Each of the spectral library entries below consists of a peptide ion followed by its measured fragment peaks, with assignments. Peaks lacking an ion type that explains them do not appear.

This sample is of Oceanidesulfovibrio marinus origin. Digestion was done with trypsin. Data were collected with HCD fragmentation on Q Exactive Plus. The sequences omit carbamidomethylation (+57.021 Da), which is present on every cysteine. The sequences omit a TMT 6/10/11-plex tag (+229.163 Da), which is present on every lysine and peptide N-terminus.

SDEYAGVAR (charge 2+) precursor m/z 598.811
112.087 92 Imm-R-NH3
136.076 67 Imm-Y
157.108 67 y1-H2O+
158.092 189 y1-NH3+
175.119 999 y1+
229.129 314 y2-NH3+
230.170 554 whole tag
246.156 73 y2+
289.206 41 a1+
317.201 130 b1+
328.198 45 y3-NH3+
402.245 42 y4+
432.229 501 b2+
533.276 42 a3+
561.271 213 b3+
589.802 235 p-H2O++
636.346 175 y6+
724.335 143 b4+
765.388 343 y7+
795.371 127 b5+
852.393 549 b6+
880.414 80 y8+
923.464 52 a7+
951.463 274 b7+
1022.496 158 b8+
Reliability: 99%